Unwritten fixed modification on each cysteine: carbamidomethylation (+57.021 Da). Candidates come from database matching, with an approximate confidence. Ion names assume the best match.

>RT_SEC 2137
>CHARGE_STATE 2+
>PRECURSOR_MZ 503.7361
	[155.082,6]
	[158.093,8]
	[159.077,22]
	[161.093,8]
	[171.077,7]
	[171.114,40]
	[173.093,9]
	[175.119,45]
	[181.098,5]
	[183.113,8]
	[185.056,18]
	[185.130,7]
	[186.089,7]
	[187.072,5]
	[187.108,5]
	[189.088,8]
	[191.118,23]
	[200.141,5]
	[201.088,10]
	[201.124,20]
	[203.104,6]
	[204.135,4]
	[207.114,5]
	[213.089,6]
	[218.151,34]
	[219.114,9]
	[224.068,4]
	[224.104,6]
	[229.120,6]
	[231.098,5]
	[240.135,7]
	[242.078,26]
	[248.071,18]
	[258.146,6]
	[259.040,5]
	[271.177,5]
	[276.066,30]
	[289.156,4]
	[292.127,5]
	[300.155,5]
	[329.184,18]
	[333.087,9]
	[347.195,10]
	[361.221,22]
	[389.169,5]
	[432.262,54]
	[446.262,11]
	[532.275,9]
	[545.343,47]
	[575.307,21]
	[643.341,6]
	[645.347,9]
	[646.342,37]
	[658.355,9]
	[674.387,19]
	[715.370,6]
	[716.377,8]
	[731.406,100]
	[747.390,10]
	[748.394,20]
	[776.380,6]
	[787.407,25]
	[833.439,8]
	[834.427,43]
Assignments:
m/z 731.406: y7
m/z 432.262: y4
m/z 545.343: y5
m/z 175.119: y1
m/z 276.066: b2
m/z 361.221: y3
m/z 674.387: y6
m/z 248.071: a2
m/z 329.184: y6-17(2+)
m/z 333.087: b3
m/z 158.093: y1-17
m/z 300.155: internal GEI
Best match: DCGEIASVR
Estimated confidence: 0.99
PTMs: only the fixed ones
Error: +2.7 ppm
Backbone bonds with an ion: 6 of 8
Measured neutral mass: 1005.458 Da
Order taken from the database: D1-C2, S7-V8
Apparently also in the isolation window: GLSTAEVEAK/2 at m/z 502.77, with b2 171.114, y2 218.151, b3 258.146, y3 347.195, y4 446.262, y5 575.307, y6 646.342, y7 747.390, y8 834.427

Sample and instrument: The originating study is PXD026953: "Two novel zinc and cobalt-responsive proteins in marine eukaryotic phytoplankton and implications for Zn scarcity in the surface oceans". The sample: organism: Thalassiosira pseudonana; strain: CCMP1335; material: whole cells; treatment: cobalt added (no zinc); time: log phase; medium: EDTA-buffered trace metal seawater medium. enzyme=trypsin. The mass spectrometer used for acquisition was Q Exactive.